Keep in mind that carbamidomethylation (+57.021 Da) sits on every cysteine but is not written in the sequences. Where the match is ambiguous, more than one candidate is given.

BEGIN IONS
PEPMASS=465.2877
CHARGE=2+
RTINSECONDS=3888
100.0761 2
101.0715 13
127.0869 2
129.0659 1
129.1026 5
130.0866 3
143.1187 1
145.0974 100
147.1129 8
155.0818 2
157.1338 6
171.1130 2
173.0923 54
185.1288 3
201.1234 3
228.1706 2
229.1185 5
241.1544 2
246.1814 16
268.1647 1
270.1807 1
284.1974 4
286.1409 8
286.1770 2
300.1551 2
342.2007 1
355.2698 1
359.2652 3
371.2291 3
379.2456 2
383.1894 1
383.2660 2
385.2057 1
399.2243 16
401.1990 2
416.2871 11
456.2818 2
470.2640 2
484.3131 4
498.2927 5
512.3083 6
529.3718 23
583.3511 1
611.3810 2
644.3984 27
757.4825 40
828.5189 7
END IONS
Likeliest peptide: TALDIGIVK (near certain, 99%)
Modifications: none
Formula: C42H76N10O13
Monoisotopic mass: 928.5593 Da
Precursor mass error: +1.6 ppm
Explained intensity: 89%
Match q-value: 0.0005
Protein match: ATP synthase epsilon chain, chloroplastic (atpE, P06285)
Organism: Marchantia polymorpha
Neutral mass: 928.561 Da
Termini: one end was not made by the enzyme
Stretches of unproven order: none
Ions assigned: 129.1026 [y1-H2O] | 130.0866 [y1-NH3] | 143.1187 [IG-CO internal] | 145.0974 [a2] | 147.1129 [y1] | 155.0818 [b2-H2O] | 157.1338 [AL-CO internal] | 171.1130 [IG internal] | 173.0923 [b2] | 185.1288 [AL internal] | 201.1234 [LD-CO internal] | 228.1706 [y2-H2O] | 229.1185 [LD internal] | 246.1814 [y2] | 268.1647 [b3-H2O] | 270.1807 [GIV internal] | 284.1974 [IGI internal] | 286.1409 [DIG internal] | 286.1770 [b3] | 300.1551 [ALD internal] | 342.2007 [LDI internal] | 359.2652 [y3] | 379.2456 [y7²⁺] | 383.1894 [b4-H2O] | 383.2660 [IGIV internal] | 399.2243 [LDIG internal] | 401.1990 [b4] | 416.2871 [y4] | 456.2818 [precursor-H2O²⁺] | 529.3718 [y5] | 644.3984 [y6] | 757.4825 [y7] | 828.5189 [y8]

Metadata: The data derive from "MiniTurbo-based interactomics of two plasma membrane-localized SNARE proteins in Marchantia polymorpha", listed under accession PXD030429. In terms of species, the sample is from Marchantia polymorpha. The protease used was trypsin. Instrument: Q Exactive, HCD.